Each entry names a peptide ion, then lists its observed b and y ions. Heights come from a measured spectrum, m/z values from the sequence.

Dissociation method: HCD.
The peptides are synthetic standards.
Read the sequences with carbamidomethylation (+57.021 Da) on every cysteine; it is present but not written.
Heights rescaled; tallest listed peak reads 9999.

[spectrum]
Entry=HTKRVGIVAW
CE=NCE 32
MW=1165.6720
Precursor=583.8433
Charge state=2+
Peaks
- 205.097 : 9999 (y1)
- 239.114 : 2191 (b2)
- 276.134 : 2717 (y2)
- 396.746 : 2325 (b7++)
- 446.280 : 4736 (b8++)
- 792.484 : 1515 (b7)
- 800.478 : 770 (y7)
- 891.552 : 2888 (b8)
- 928.573 : 3816 (y8)
- 962.589 : 2937 (b9)
- 1029.620 : 4250 (y9)

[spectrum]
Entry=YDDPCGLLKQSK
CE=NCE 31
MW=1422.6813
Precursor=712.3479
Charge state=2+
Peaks
- 147.113 : 504 (y1)
- 234.145 : 1201 (y2)
- 279.098 : 1255 (b2)
- 362.203 : 842 (y3)
- 387.248 : 28 (y7++)
- 394.124 : 1877 (b3)
- 467.263 : 603 (y8++)
- 490.298 : 1280 (y4)
- 491.177 : 142 (b4)
- 515.789 : 9999 (y9++)
- 573.303 : 2053 (y10++)
- 595.779 : 22 (b10++)
- 603.382 : 1087 (y5)
- 630.816 : 583 (y11++)
- 651.208 : 130 (b5)
- 708.229 : 153 (b6)
- 716.466 : 311 (y6)
- 773.488 : 1521 (y7)
- 821.313 : 458 (b7)
- 933.519 : 875 (y8)
- 1030.571 : 2037 (y9)
- 1062.492 : 39 (b9)
- 1145.598 : 323 (y10)
- 1190.551 : 164 (b10)
- 1260.625 : 176 (y11)
- 1277.583 : 70 (b11)

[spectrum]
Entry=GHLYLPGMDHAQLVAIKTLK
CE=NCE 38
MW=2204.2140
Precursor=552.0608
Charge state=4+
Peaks
- 147.113 : 2846 (y1)
- 195.088 : 9999 (b2)
- 260.197 : 1062 (y2)
- 308.172 : 7211 (b3)
- 361.245 : 2438 (y3)
- 471.235 : 3596 (b4)
- 489.340 : 2134 (y4)
- 561.263 : 319 (b10++)
- 584.319 : 2685 (b5)
- 602.424 : 970 (y5)
- 660.811 : 1606 (b12++)
- 673.461 : 2846 (y6)
- 717.353 : 468 (b13++)
- 772.529 : 864 (y7)
- 811.458 : 1236 (y15++)

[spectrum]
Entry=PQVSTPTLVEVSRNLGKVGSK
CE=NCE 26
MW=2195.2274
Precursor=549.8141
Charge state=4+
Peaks
- 147.113 : 614 (y1)
- 226.119 : 1261 (b2)
- 234.145 : 66 (y2)
- 291.166 : 263 (y3)
- 325.187 : 826 (b3)
- 390.235 : 380 (y4)
- 412.219 : 188 (b4)
- 425.246 : 479 (y12+++)
- 458.268 : 2939 (y13+++)
- 479.793 : 144 (y9++)
- 495.963 : 1105 (y14+++)
- 513.267 : 1550 (b5)
- 523.309 : 1324 (y10++)
- 561.997 : 2622 (y16+++)
- 572.844 : 3388 (y11++)
- 575.351 : 478 (y6)
- 595.679 : 380 (y17+++)
- 624.690 : 139 (y18+++)
- 637.365 : 9999 (y12++)
- 657.713 : 459 (y19+++)
- 684.048 : 154 (b20+++)
- 686.899 : 8359 (y13++)
- 711.367 : 1794 (b7)
- 743.441 : 2661 (y14++)
- 754.907 : 220 (b14++)
- 793.965 : 1016 (y15++)
- 824.451 : 1189 (b8)
- 842.491 : 589 (y16++)
- 893.015 : 161 (y17++)
- 936.531 : 250 (y18++)

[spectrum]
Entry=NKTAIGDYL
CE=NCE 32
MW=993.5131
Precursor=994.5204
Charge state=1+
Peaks
- 243.145 : 9662 (b2)
- 295.165 : 2502 (y2)
- 344.193 : 4060 (b3)
- 415.230 : 9999 (b4)
- 528.314 : 9975 (b5)
- 580.298 : 2661 (y5)
- 700.362 : 4582 (b7)
- 863.426 : 4565 (b8)

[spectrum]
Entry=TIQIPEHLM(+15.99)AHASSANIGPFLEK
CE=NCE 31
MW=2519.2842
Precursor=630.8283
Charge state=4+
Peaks
- 147.113 : 3396 (y1)
- 215.139 : 5878 (b2)
- 276.155 : 1145 (y2)
- 317.184 : 1465 (y5++)
- 343.198 : 4699 (b3)
- 345.695 : 547 (y6++)
- 389.239 : 1577 (y3)
- 530.264 : 563 (y15+++)
- 536.308 : 1121 (y4)
- 633.361 : 4399 (y5)
- 689.011 : 3281 (y19+++)
- 690.382 : 9999 (y6)
- 721.375 : 759 (y14++)
- 723.364 : 668 (b13++)
- 726.705 : 960 (y20+++)
- 794.893 : 961 (y15++)
- 803.466 : 2751 (y7)
- 851.435 : 1743 (y16++)
- 859.420 : 3991 (b16++)
- 917.509 : 1466 (y8)
- 919.965 : 648 (y17++)
- 984.486 : 699 (y18++)
- 988.546 : 1175 (y9)
- 1033.012 : 5790 (y19++)
- 1075.578 : 946 (y10)
- 1162.610 : 1158 (y11)
- 1233.647 : 563 (y12)

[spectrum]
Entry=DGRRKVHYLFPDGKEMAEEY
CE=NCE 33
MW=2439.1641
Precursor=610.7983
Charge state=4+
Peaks
- 182.081 : 9999 (y1)
- 243.133 : 102 (b4++)
- 307.180 : 47 (b5++)
- 311.124 : 279 (y2)
- 329.157 : 59 (b3)
- 338.186 : 175 (b8+++)
- 356.714 : 42 (b6++)
- 375.881 : 569 (b9+++)
- 424.904 : 839 (b10+++)
- 425.244 : 1077 (b7++)
- 450.194 : 39 (y7++)
- 495.597 : 66 (b12+++)
- 506.775 : 857 (b8++)
- 514.604 : 57 (b13+++)
- 557.302 : 166 (b14+++)
- 563.317 : 1805 (b9++)
- 584.745 : 141 (y10++)
- 600.316 : 645 (b15+++)
- 636.852 : 2717 (b10++)
- 643.997 : 449 (b16+++)
- 667.676 : 411 (b17+++)
- 685.378 : 317 (b11++)
- 704.679 : 173 (y17+++)
- 710.690 : 464 (b18+++)
- 742.891 : 1532 (b12++)
- 753.704 : 432 (b19+++)
- 771.402 : 912 (b13++)
- 835.450 : 467 (b14++)
- 899.971 : 432 (b15++)
- 965.491 : 191 (b16++)
- 1001.010 : 93 (b17++)

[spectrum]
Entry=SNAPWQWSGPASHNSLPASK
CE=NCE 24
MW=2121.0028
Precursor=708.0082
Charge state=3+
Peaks
- 147.113 : 564 (y1)
- 202.082 : 5465 (b2)
- 234.145 : 186 (y2)
- 273.119 : 3285 (b3)
- 370.172 : 222 (b4)
- 402.235 : 1311 (y4)
- 470.746 : 281 (y9++)
- 506.265 : 398 (y10++)
- 554.791 : 421 (y11++)
- 556.251 : 338 (b5)
- 583.302 : 1306 (y12++)
- 626.818 : 2878 (y13++)
- 684.310 : 384 (b6)
- 716.394 : 422 (y7)
- 719.857 : 3159 (y14++)
- 783.887 : 2256 (y15++)
- 870.389 : 208 (b7)
- 876.926 : 1650 (y16++)
- 925.453 : 9999 (y17++)
- 940.485 : 277 (y9)
- 960.971 : 1545 (y18++)
- 1108.575 : 166 (y11)
- 1165.596 : 205 (y12)
- 1252.628 : 230 (y13)

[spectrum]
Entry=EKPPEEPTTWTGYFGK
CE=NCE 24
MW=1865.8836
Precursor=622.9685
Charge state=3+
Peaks
- 147.113 : 3296 (y1)
- 204.134 : 1509 (y2)
- 258.145 : 1172 (b2)
- 336.671 : 881 (y6++)
- 351.203 : 1639 (y3)
- 355.198 : 673 (b3)
- 429.711 : 1688 (y7++)
- 454.722 : 473 (b8++)
- 505.245 : 633 (b9++)
- 514.266 : 757 (y4)
- 530.759 : 641 (y9++)
- 571.287 : 7475 (y5)
- 579.285 : 6303 (y10++)
- 648.809 : 595 (b11++)
- 672.335 : 9999 (y6)
- 710.336 : 3176 (b6)
- 805.380 : 8515 (y14++)
- 858.414 : 6078 (y7)
- 908.436 : 1174 (b8)
- 959.462 : 3518 (y8)
- 1009.484 : 2279 (b9)
- 1060.510 : 953 (y9)
- 1157.563 : 1177 (y10)